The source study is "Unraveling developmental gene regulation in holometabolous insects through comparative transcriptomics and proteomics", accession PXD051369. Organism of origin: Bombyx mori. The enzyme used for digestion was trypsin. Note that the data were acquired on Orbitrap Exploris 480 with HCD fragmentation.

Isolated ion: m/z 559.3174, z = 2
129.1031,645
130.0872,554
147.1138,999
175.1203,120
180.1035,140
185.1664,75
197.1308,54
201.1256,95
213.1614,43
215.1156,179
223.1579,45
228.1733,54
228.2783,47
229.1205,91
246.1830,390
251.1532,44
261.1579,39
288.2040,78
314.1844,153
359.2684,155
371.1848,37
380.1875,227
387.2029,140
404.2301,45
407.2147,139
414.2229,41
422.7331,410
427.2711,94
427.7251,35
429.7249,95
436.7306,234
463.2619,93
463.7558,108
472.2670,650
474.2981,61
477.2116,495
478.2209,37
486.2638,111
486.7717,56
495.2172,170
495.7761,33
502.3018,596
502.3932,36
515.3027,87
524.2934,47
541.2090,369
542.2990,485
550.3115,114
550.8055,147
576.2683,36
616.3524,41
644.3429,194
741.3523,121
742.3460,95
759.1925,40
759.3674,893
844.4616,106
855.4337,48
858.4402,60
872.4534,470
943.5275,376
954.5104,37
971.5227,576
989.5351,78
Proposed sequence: RTEKEDLVK
Confidence: firm, 99%
Molecular formula: C47H84N14O17 | Theoretical neutral mass: 1116.6139 Da | Precursor error: +5.7 ppm | Bond coverage: 6 of 8 | Precursor neutral mass: 1116.620 Da | Order not fixed by the main ion series: R1-E3
Peaks accounted for:
m/z 129.1031: y1-H2O
m/z 130.0872: y1-NH3
m/z 147.1138: y1
m/z 185.1664: internal LV-CO
m/z 201.1256: internal DL-CO
m/z 213.1614: internal LV
m/z 228.1733: y2-H2O
m/z 229.1205: internal DL
m/z 246.1830: y2
m/z 359.2684: y3
m/z 371.1848: b6-H2O++
m/z 380.1875: b6++
m/z 387.2029: b3
m/z 427.7251: b7-H2O++
m/z 436.7306: b7++
m/z 472.2670: y8-H2O++
m/z 474.2981: y4
m/z 486.2638: b8++
m/z 515.3027: b4
m/z 550.3115: precursor-H2O++
m/z 550.8055: precursor-NH3++
m/z 644.3429: b5
m/z 741.3523: b6-H2O
m/z 742.3460: b6-NH3
m/z 759.3674: b6
m/z 844.4616: a7
m/z 855.4337: b7-NH3
m/z 872.4534: b7
m/z 943.5275: a8
m/z 971.5227: b8